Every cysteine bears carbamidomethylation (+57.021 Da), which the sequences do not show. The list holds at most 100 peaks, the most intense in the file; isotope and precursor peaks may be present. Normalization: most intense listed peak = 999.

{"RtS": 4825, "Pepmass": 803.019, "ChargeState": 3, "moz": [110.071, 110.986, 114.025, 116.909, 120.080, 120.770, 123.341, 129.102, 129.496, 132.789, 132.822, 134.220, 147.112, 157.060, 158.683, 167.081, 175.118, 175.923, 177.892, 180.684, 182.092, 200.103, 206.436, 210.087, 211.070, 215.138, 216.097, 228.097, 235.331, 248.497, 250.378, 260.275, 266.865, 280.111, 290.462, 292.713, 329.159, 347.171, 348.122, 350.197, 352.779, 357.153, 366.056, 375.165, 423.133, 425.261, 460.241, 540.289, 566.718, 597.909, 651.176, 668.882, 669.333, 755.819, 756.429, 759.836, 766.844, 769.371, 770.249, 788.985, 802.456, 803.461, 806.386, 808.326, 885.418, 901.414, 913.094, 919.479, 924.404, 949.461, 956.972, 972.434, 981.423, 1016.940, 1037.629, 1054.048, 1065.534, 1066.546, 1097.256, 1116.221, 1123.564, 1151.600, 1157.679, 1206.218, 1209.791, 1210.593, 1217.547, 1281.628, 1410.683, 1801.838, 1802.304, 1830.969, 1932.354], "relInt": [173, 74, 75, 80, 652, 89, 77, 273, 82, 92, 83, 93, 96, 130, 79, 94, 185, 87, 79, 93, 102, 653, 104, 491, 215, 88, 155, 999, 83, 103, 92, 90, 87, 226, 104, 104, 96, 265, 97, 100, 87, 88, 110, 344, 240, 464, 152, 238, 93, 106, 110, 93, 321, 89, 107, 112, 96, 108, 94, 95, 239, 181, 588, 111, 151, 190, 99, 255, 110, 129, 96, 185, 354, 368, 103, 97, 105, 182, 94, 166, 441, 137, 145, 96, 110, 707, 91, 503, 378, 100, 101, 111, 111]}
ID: [Acetyl]-NAFACFDEEASGFIHEDHLR
Chance of being right: 99%
Mods: acetylation on the N-terminus
Theoretical neutral mass: 2406.0335 Da
Organism: Homo sapiens
Measured neutral mass: 2406.035 Da
Stretches of unproven order: F6-E8, H18-L19
Peak identities:
175.118,y(1) +R
425.261,y(3) +HL
540.289,y(4) +D
669.333,y(5) +E
806.386,y(6) +H
919.479,y(7) +I
460.241,y(7)++
1066.546,y(8) +F
1123.564,y(9) +G
1210.593,y(10) +S
1281.628,y(11) +A
1410.683,y(12) +E
901.414,y(15)++ +FDE
981.423,y(16)++ +C
1016.940,y(17)++ +A
157.060,b(1) +[Acetyl]-N
228.097,b(2) +A
375.165,b(3) +F
210.087,b(2)-H2O
211.070,b(2)-NH3
357.153,b(3)-H2O
200.103,a(2)
347.171,a(3)
216.097,ASG internal
423.133,CFD internal
110.071,imm(H)
120.080,imm(F)

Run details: Sample source (organism): Homo sapiens. Conditions of this sample: clinical group: histologically normal; time: adult; material: rectum; extract: SDS-PAGE gel protein fractionation; method: gel fractionation, LTQ Orbitrap Elite; fraction: 21. The proteins had been digested by trypsin. The technique used to fragment the peptides was HCD.